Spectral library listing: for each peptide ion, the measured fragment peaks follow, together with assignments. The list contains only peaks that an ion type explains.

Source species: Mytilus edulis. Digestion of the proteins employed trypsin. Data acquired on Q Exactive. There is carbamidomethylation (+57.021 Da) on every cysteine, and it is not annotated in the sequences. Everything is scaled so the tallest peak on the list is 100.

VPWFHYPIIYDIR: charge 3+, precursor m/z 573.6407
136.075 | 29 Imm-Y
158.092 | 4 y1-NH3
159.091 | 5 Imm-W
169.133 | 4 a2
175.119 | 21 y1
183.149 | 17 int(PI-CO)
197.128 | 3 b2
199.180 | 5 int(II-CO)
211.143 | 12 int(PI)
227.175 | 3 int(II)
256.144 | 8 int(PW-CO)
257.139 | 6 int(FH-CO)
271.175 | 7 y2-NH3
273.134 | 7 int(HY-CO)
284.138 | 15 int(PW)
285.134 | 14 int(FH)
288.202 | 100 y2
301.129 | 7 int(HY)
324.227 | 3 int(PII)
392.181 | 4 int(IYD)
403.231 | 7 y3
431.207 | 11 int(PWF)
445.259 | 4 y7++
471.213 | 11 int(WFH)
549.263 | 3 y4-NH3
566.293 | 23 y4
568.266 | 19 int(PWFH)
602.317 | 5 int(PIIYD)
634.274 | 3 int(WFHY)
639.338 | 4 a5
667.333 | 9 b5
679.376 | 43 y5
731.329 | 21 int(PWFHY)
792.460 | 14 y6
802.405 | 3 a6
803.403 | 3 a6 13C
830.396 | 7 b6
889.512 | 59 y7
1052.577 | 13 y8
1189.629 | 6 y9
1336.692 | 3 y10
Confidence: 0.99

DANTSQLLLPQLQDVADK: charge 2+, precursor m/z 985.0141
147.113 | 3 y1
187.071 | 9 b2
199.180 | 5 int(LL-CO)
214.154 | 3 int(QL-CO)
216.097 | 14 int(NT)
226.118 | 14 int(PQ)
227.175 | 4 int(LL)
242.149 | 5 int(QL)
244.093 | 3 int(QD)
262.140 | 3 y2
301.114 | 4 b3
315.168 | 5 y3-H2O
329.181 | 3 int(SQL)
333.177 | 6 y3
339.201 | 12 int(LPQ)
402.159 | 4 b4
432.242 | 3 y4
467.258 | 5 int(PQLQ)
547.271 | 5 y5
582.291 | 7 int(PQLQD)
599.236 | 4 b6-H2O
675.330 | 5 y6
681.353 | 11 int(PQLQDV)
712.322 | 6 b7-H2O
713.312 | 10 b7-NH3
730.336 | 14 b7
788.414 | 5 y7
843.413 | 6 b8
916.469 | 4 y8
1013.524 | 100 y9
1126.609 | 30 y10
1239.687 | 17 y11
1240.690 | 20 y11 13C
1352.767 | 6 y12
Confidence: 0.99

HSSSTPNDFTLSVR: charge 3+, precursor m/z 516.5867
110.071 | 32 Imm-H
120.081 | 61 Imm-F
158.093 | 9 y1-NH3
159.112 | 7 int(SV-CO)
175.119 | 31 y1
187.107 | 6 int(SV)
212.102 | 19 int(PN)
221.128 | 48 int(FT-CO)
225.098 | 29 b2
249.123 | 13 int(FT)
257.160 | 6 y2-NH3
274.186 | 6 y2
294.119 | 6 b3-H2O
312.130 | 8 b3
327.129 | 34 int(PND)
344.192 | 11 y3-NH3
361.219 | 40 y3
381.151 | 10 b4-H2O
399.158 | 7 b4
472.214 | 9 a5
474.303 | 64 y4
482.198 | 49 b5-H2O
500.210 | 44 b5
575.350 | 100 y5
704.410 | 8 y6-H2O
711.302 | 8 b7
722.419 | 38 y6
808.327 | 6 b8-H2O
809.306 | 6 b8-NH3
819.435 | 8 y7-H2O
826.331 | 28 b8
837.446 | 26 y7
951.489 | 15 y8
Confidence: 0.99

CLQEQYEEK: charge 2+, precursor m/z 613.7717
86.096 | 26 Imm-L/I
101.071 | 12 Imm-Q
102.055 | 6 Imm-E
129.102 | 30 y1-H2O
130.086 | 11 y1-NH3
133.042 | 20 a1
136.075 | 12 Imm-Y
147.112 | 16 y1
230.112 | 2 int(QE-CO)
240.096 | 6 int(QE-H2O)
242.149 | 9 int(LQ)
246.126 | 100 a2
258.107 | 8 int(QE)
258.143 | 12 y2-H2O
274.121 | 14 b2
276.154 | 13 y2
293.111 | 3 int(YE)
368.153 | 2 int(QEQ-H2O)
386.165 | 2 int(QEQ)
387.184 | 10 y3-H2O
402.179 | 8 b3
405.195 | 6 y3
514.189 | 2 b4-NH3
531.217 | 2 b4
568.258 | 15 y4
678.302 | 2 y5-H2O
679.287 | 8 y5-NH3
696.310 | 8 y5
935.398 | 6 y7-H2O
936.394 | 26 y7-NH3
953.416 | 17 y7
Confidence: 0.99